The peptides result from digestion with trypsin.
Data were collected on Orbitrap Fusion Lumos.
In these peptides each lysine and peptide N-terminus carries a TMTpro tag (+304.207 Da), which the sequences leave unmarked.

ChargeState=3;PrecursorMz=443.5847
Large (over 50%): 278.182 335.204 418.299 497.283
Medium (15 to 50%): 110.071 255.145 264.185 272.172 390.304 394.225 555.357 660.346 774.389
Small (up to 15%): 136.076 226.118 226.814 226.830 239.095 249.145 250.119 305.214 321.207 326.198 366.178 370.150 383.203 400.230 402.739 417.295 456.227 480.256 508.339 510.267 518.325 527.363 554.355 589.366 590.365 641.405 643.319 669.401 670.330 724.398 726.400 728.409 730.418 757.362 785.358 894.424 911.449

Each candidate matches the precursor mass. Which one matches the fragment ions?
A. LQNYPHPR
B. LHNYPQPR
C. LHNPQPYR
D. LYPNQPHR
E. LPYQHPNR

Answer: B
Counting the matched b and y ions gives 4 for A, 13 for B, 9 for C, 3 for D and 3 for E.

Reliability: firm, 99%
Annotation: 110.071 = Imm-H; 136.076 = Imm-Y; 226.118 = internal PQ; 249.145 = y4 2+; 255.145 = y2-NH3; 272.172 = y2; 278.182 = b2 2+; 305.214 = whole tag; 326.198 = b3-H2O 2+; 335.204 = b3 2+; 383.203 = y3-NH3; 390.304 = a1; 400.230 = y3; 418.299 = b1; 456.227 = y7 2+; 480.256 = y4-NH3; 497.283 = y4; 527.363 = a2; 555.357 = b2; 641.405 = a3; 643.319 = y5-NH3; 660.346 = y5; 669.401 = b3; 757.362 = y6-NH3; 774.389 = y6; 894.424 = y7-NH3; 911.449 = y7